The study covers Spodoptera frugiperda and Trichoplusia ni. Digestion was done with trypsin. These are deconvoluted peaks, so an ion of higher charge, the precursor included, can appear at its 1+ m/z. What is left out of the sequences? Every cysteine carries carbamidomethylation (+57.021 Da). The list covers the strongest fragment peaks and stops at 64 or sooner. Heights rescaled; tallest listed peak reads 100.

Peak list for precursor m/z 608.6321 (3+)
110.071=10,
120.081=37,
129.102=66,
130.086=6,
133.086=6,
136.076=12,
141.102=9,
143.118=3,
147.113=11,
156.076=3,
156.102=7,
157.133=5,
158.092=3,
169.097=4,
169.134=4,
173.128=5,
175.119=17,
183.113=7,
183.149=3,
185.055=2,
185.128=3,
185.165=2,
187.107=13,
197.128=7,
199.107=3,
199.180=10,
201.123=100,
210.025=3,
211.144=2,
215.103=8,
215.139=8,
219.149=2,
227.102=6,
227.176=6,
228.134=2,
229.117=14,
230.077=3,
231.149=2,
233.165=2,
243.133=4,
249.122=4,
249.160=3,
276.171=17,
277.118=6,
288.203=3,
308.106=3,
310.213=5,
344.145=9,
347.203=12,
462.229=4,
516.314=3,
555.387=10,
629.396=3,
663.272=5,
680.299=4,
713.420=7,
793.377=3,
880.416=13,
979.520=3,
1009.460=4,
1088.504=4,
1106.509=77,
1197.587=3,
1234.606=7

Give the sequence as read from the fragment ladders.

The precursor's neutral mass is 1822.874 Da, given m/z 608.6321 and charge 3+.

Series: y; read from: C-terminus; start: water plus a proton (19.018):
y1 175.119: +156.101 = R
y3 347.203: +172.084 = tentatively A + T, order unknown
y4 462.229: +115.026 = D
y 680.299: +218.070 = tentatively A + M(+15.99), or M + S, order unknown
y 793.377: +113.078 = L/I
y 880.416: +87.039 = S
y 1009.460: +129.044 = E
y 1106.509: +97.049 = P
y 1234.606: +128.097 = K
The whole peptide (MH+) lies 589.28 above the last y ion, matching residues not identified by this step

We read the b series from the N-terminus, starting from a proton (1.007):
b2 229.117: +228.110 = tentatively D + L/I, or E + V, or M + P, order unknown
b3 344.145: +115.028 = D

Given the precursor mass, the b ion at 344.145 and the y ion at 1234.606 break bonds that are 246.14 apart: tentatively F + V, order unknown

What the steps support is (228.110 Da)D(246.14 Da)KPESL(218.070 Da)D(172.084 Da)R; they leave the rest open. Mass does not tell L from I, so L stands for either.

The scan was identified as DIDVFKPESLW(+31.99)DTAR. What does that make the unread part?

The gap of 228.110 is DI, calculated 228.111.
The gap of 246.14 is VF, calculated 246.137.
The gap of 218.070 is W(+31.99), calculated 218.069.
The gap of 172.084 is TA, calculated 172.085.
The whole peptide comes to 1822.874 Da, against 1822.874 measured.

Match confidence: 0.90
Ion assignments: 120.08: imm. F; 158.09: y1-NH3; 175.12: y1; 187.11: DV-CO internal; 199.11: PE-CO internal; 201.12: a2; 215.10: DV internal; 227.10: PE internal; 229.12: b2; 276.17: FK internal; 344.15: b3; 347.20: y3; 462.23: y4; 663.27: y5-NH3; 680.30: y5; 793.38: y6; 880.42: y7; 1009.46: y8; 1088.50: y9-H2O; 1106.51: y9; 1234.61: y10